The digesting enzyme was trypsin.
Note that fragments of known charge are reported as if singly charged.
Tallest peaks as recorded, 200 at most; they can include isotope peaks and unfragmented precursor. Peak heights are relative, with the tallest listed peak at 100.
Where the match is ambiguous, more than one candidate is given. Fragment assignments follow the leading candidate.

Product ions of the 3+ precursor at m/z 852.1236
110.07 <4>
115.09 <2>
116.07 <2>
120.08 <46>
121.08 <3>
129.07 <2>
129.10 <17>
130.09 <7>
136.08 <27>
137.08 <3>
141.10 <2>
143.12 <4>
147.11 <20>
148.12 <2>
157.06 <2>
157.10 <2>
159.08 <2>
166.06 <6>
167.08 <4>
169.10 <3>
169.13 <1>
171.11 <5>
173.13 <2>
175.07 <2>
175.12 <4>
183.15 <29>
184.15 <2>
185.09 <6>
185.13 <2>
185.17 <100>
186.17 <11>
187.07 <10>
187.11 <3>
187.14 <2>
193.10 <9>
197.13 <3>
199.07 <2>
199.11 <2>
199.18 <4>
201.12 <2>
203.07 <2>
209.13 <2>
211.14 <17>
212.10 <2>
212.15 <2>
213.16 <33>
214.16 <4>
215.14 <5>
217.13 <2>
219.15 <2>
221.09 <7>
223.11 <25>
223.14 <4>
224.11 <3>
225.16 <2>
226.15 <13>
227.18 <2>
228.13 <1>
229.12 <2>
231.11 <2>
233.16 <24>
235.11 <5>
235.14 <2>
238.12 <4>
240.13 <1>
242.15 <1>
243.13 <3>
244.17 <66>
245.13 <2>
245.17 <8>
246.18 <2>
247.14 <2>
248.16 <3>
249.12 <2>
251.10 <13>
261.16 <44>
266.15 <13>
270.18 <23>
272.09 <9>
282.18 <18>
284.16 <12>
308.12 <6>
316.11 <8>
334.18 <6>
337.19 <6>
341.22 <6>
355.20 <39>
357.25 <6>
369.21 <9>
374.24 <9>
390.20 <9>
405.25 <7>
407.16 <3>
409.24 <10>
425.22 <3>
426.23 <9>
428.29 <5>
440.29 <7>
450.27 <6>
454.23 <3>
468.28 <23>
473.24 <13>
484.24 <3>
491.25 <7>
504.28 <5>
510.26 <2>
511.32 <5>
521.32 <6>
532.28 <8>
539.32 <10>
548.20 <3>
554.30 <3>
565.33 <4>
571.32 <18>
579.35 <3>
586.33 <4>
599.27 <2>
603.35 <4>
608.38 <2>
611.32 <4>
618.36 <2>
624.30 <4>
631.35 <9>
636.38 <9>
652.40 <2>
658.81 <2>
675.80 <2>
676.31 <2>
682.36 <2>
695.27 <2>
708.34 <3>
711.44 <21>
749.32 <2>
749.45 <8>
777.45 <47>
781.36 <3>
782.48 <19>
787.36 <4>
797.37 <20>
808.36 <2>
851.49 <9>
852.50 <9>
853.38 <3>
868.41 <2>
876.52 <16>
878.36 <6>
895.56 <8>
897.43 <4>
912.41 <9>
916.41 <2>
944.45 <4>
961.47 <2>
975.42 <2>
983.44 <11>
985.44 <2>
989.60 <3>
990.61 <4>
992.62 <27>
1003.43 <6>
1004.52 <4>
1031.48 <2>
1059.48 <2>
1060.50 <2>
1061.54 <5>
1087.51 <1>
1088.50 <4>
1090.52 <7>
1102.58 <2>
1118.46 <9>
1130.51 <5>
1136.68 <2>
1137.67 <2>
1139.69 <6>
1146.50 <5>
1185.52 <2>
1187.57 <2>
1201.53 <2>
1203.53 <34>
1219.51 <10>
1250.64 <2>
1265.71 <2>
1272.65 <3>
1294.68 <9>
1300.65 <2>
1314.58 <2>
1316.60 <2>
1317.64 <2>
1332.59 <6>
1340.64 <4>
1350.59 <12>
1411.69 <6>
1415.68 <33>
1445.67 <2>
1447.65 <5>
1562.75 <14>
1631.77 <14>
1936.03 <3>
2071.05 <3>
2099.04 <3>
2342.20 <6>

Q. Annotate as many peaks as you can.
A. 147.11 -> y1+ +K, 244.17 -> y2+ +P, 357.25 -> y3+ +I, 428.29 -> y4+ +A, 711.44 -> y7+ +PSV, 782.48 -> y8+ +A, 895.56 -> y9+ +I, 992.62 -> y10+ +P, 1139.69 -> y11+ +F, 2342.20 -> y22+, 213.16 -> b2+ +VI, 270.18 -> b3+ +G, 504.28 -> b5+ +YA, 961.47 -> b9+, 1090.52 -> b10+ +E, 1187.57 -> b11+ +P, 1300.65 -> b12+ +I, 1415.68 -> b13+ +D, 708.34 -> b13++, 1562.75 -> b14+ +F, 129.10 -> y1-H2O+, 130.09 -> y1-NH3+, 226.15 -> y2-H2O+, 787.36 -> b8-H2O+, 944.45 -> b9-NH3+, 185.17 -> a2+, 1272.65 -> a12+, 266.15 -> int PSV-H2O, 282.18 -> int PIA, 284.16 -> int PSV, 334.18 -> int IGY, 355.20 -> int APSV, 369.21 -> int IAPS, 407.16 -> int GYAD, 468.28 -> int PSVAI, 473.24 -> int PIDF, 565.33 -> int PIAPSV, 120.08 -> imm. F, 136.08 -> imm. Y, 121.08 -> imm. F isotope, 137.08 -> imm. Y isotope, 148.12 -> y1+ isotope, 186.17 -> a2+ isotope, 214.16 -> b2+ isotope, 245.17 -> y2+ isotope

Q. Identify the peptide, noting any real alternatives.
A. VIGYADGEREPIDFPIAPSVAIPK - 0.98

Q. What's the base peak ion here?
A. Assignment for m/z 185.17: a2+, i.e. the first 2 residues (VI), charge 1+, minus CO.